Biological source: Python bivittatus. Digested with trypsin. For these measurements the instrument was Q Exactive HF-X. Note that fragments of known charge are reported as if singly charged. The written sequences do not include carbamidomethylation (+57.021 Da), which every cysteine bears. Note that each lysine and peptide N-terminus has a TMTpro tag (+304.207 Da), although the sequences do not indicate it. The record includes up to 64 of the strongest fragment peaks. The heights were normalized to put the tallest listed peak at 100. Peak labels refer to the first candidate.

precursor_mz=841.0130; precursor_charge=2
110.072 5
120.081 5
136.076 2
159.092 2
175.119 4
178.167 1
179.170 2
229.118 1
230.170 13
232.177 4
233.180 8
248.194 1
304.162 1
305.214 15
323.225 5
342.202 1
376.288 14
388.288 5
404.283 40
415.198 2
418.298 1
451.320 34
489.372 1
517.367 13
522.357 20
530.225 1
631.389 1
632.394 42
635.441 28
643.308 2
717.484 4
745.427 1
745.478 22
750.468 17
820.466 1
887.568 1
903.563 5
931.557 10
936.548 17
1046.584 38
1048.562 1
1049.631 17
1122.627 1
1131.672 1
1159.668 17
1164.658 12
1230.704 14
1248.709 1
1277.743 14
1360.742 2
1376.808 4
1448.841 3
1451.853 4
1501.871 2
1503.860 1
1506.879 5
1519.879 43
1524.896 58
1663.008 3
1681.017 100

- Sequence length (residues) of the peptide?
  The peptide is 9 residues long.

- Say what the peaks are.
  159.092 = immonium W | 229.118 = internal-ID | 305.214 = cleaved tag | 342.202 = internal-IDL | 376.288 = a1 | 404.283 = b1 | 415.198 = internal-DLW | 451.320 = y1 | 489.372 = a2 | 517.367 = b2 | 522.357 = y2 | 530.225 = internal-DLWD | 632.394 = b3 | 635.441 = y3 | 717.484 = a4 | 745.478 = b4 | 750.468 = y4 | 903.563 = a5 | 931.557 = b5 | 936.548 = y5 | 1046.584 = b6 | 1049.631 = y6 | 1131.672 = a7 | 1159.668 = b7 | 1164.658 = y7 | 1230.704 = b8 | 1277.743 = y8 | 1681.017 = prec

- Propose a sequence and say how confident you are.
  VIDLWDLAK - 0.99

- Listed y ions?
  y1, y2, y3, y4, y5, y6, y7 and y8.

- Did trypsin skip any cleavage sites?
  None were missed.

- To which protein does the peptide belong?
  Alpha-2-macroglobulin receptor-associated protein (LRPAP1, A0A9F2RE08), residues 166 to 174.

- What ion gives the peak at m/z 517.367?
  mz=517.367; ion=b2; description=the first 2 residues (VI), charge 1+